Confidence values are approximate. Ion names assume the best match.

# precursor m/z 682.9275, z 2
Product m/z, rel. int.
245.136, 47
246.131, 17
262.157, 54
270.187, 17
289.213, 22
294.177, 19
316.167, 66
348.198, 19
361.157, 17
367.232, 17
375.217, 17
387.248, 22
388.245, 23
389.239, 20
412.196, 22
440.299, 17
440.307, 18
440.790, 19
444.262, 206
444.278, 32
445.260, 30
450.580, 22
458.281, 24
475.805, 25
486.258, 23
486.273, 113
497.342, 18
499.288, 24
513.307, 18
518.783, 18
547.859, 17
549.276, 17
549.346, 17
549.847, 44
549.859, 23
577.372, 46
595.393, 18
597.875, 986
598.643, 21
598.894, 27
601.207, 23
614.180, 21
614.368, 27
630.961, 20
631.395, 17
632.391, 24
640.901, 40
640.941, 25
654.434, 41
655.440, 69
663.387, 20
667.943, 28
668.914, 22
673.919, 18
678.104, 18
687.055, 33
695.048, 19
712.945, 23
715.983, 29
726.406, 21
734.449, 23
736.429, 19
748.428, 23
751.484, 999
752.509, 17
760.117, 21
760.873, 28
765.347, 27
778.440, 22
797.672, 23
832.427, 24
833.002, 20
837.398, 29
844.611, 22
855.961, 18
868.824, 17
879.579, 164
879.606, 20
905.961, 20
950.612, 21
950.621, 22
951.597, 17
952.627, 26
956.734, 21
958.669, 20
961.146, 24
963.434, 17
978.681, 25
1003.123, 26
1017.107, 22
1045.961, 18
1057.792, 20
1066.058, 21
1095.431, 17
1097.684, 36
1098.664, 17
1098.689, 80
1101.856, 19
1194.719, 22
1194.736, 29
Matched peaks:
m/z 654.434: y6
m/z 751.484: y7
m/z 879.579: y8
m/z 440.299: y8^2
m/z 950.612: y9
m/z 475.805: y9^2
m/z 1097.684: y10
m/z 549.346: y10^2
m/z 1194.736: y11
m/z 597.875: y11^2
m/z 486.273: b5
m/z 614.368: b6
m/z 734.449: y7-NH3
m/z 673.919: precursor-H2O^2
m/z 316.167: internal PFA
m/z 367.232: internal PVGL
m/z 444.262: internal PFAK
m/z 577.372: internal PPVGLL
ID: GIPFAKPPVGLLR, almost certain, 99%
Molecular formula: C66H109N17O14; Theoretical neutral mass: 1363.8340 Da; Cleavages seen: 6 of 12; From protein: Pyrethroid hydrolase Ces2a (Ces2a, Q8QZR3); Species: Mus musculus; Residues whose order the peaks leave open: G1-I2, P8-R13

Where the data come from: Material from Mus musculus was analysed. Experimental condition: material: liver; extract: endogenous peptide extract. The workflow contained no protease digestion step. Note that the instrument was timsTOF HT.